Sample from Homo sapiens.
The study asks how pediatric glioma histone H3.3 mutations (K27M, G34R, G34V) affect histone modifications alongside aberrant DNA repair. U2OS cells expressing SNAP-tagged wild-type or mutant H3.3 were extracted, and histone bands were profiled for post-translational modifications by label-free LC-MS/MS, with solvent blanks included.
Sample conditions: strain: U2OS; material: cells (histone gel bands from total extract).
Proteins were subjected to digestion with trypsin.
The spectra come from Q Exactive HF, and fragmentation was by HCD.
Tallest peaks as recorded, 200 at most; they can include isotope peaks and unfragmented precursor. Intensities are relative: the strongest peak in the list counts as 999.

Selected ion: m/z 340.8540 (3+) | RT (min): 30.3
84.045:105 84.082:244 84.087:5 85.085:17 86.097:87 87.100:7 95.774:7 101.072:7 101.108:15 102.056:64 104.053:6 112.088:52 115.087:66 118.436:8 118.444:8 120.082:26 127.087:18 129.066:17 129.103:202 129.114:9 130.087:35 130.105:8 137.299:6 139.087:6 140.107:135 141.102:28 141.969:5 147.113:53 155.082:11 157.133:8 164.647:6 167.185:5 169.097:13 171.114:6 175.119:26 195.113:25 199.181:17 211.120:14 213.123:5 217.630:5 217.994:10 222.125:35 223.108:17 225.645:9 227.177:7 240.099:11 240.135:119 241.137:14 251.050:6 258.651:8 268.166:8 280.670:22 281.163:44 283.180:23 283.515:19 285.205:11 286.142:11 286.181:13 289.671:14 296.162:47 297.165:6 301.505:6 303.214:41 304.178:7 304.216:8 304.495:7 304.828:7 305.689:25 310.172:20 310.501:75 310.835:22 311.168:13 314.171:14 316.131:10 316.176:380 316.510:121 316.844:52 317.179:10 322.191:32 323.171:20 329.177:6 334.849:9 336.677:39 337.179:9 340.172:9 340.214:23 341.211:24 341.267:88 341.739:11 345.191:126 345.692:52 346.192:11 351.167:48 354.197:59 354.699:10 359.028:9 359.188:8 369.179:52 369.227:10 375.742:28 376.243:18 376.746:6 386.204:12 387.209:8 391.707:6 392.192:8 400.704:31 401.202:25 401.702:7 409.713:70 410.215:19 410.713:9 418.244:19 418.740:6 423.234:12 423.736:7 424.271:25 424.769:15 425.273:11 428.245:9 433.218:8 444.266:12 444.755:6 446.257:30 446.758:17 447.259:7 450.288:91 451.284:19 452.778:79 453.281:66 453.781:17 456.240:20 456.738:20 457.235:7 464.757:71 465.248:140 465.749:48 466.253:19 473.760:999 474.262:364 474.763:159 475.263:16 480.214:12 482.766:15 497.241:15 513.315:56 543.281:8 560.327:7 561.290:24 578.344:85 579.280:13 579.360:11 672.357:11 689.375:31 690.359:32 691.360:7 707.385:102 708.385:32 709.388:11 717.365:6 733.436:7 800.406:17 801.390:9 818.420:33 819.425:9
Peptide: EK(+56.03)EQFRK
Confidence: 90%
Modifications: propionylation on K2 | Molecular formula: C45H73N13O14 | Calculated mass: 1019.5400 Da | Share of listed intensity explained: 28% | Bond coverage: 6 of 6 | From protein: Heterogeneous nuclear ribonucleoproteins A2/B1 (HNRNPA2B1, P22626) | Position in protein: 16-22 | Neutral mass: 1019.540 Da
Matched peaks: 84.045 (immonium E-H2O), 84.082 (immonium K-NH3), 85.085 (immonium K-NH3+i), 101.072 (immonium Q), 101.108 (immonium K), 102.056 (a1), 112.088 (immonium R-NH3), 120.082 (immonium F), 129.103 (y1-H2O), 129.114 (immonium R), 130.087 (y1-NH3), 130.105 (y1-H2O+i), 147.113 (y1), 225.645 (y3²⁺), 281.163 (y4-NH3²⁺), 285.205 (y2-H2O), 286.142 (b4²⁺), 286.181 (a2), 289.671 (y4²⁺), 296.162 (b2-H2O), 297.165 (b2-H2O+i), 303.214 (y2), 304.216 (y2+i), 314.171 (b2), 334.849 (precursor-H2O³⁺), 345.191 (y5-H2O²⁺), 345.692 (y5-H2O²⁺+i), 346.192 (y5-H2O²⁺+2i), 351.167 (b5-NH3²⁺), 354.197 (y5²⁺), 354.699 (y5²⁺+i), 446.257 (y6²⁺), 446.758 (y6²⁺+i), 447.259 (y6²⁺+2i), 450.288 (y3), 578.344 (y4), 689.375 (y5-H2O), 690.359 (y5-NH3), 691.360 (y5-NH3+i), 707.385 (y5), 708.385 (y5+i), 709.388 (y5+2i)